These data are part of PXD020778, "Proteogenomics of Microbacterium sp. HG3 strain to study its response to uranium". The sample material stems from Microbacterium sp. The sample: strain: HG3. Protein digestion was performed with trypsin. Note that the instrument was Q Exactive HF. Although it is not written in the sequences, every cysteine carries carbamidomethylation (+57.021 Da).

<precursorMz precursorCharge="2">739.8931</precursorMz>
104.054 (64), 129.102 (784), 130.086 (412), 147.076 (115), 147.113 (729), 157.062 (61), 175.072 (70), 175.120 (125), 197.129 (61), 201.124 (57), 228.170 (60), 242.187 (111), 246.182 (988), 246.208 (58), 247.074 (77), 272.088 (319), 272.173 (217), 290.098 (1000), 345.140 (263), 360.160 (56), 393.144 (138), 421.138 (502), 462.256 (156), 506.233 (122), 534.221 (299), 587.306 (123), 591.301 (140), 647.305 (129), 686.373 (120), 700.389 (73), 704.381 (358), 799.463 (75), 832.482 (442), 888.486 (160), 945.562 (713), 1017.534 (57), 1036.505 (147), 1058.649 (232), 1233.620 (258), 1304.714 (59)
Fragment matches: 104.054 [immonium M], 129.102 [y(1)-H2O+], 130.086 [y(1)-NH3+], 147.076 [a(2)+], 147.113 [y(1)+], 157.062 [b(2)-H2O+], 175.072 [b(2)+], 228.170 [y(2)-H2O+], 242.187 [int. LK], 246.182 [y(2)+], 247.074 [int. DM], 272.088 [b(3)-H2O+], 290.098 [b(3)+], 360.160 [int. DMI], 393.144 [a(4)+], 421.138 [b(4)+], 462.256 [y(4)+], 534.221 [b(5)+], 591.301 [y(5)+], 647.305 [b(6)+], 686.373 [y(6)-H2O+], 704.381 [y(6)+], 832.482 [y(7)+], 888.486 [b(8)+], 945.562 [y(8)+], 1017.534 [b(9)+], 1058.649 [y(9)+], 1233.620 [b(11)+], 1304.714 [y(11)+]
Best candidate: SSDMILKLETDVK (prob. 99%)
PTMs: none | Formula: C63H111N15O23S | Error: +1.3 ppm | Matched intensity: 87% | Bonds covered: 10 of 12